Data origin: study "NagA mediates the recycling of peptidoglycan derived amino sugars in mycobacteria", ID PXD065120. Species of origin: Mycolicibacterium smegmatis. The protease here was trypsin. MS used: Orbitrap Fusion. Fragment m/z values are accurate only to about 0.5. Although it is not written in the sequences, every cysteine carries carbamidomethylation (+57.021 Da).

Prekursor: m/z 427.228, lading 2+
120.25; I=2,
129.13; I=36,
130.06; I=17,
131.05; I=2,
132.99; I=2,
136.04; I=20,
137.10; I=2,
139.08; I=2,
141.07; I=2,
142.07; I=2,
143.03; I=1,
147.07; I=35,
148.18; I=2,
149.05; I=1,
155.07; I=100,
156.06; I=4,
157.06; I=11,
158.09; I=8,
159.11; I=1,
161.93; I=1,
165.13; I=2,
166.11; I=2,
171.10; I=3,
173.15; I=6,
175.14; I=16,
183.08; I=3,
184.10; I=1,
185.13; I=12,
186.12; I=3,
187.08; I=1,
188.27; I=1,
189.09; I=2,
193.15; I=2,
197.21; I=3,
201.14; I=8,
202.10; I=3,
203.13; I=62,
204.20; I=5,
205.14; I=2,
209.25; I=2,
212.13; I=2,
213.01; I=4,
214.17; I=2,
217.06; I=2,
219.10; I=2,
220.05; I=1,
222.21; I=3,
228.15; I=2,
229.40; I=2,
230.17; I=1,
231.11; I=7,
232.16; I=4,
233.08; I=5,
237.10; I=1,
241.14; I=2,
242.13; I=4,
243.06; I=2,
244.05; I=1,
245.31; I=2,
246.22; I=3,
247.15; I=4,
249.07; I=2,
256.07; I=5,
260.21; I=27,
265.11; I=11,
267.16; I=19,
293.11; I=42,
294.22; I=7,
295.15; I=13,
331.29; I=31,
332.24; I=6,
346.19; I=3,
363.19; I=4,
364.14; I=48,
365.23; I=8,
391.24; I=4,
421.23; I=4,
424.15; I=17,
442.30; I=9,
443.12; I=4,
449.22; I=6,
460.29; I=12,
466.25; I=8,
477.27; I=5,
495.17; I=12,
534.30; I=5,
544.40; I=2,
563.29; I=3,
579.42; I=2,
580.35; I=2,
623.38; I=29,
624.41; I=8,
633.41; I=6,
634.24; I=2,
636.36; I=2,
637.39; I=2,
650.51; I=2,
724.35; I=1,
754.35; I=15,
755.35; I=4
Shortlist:
- VMYEALK (prob. 0.99)
PTMs: none
Explained intensity: 35%
Bond coverage: 6 of 6
Protein match: Galactofuranosyltransferase GlfT2 (glfT2, A0R628)
Position in protein: 250-256
Protein's organism: Mycolicibacterium smegmatis
Neutral mass: 852.441 Da
Residues the ladder does not order: none
Annotated peaks: 147.07 y1, 260.21 y2, 331.29 y3, 460.29 y4, 623.38 y5, 754.35 y6, 231.11 b2, 129.13 y1-H2O, 442.30 y4-H2O, 203.13 a2, 136.04 immonium Y, 624.41 y5 iso1, 755.35 y6 iso1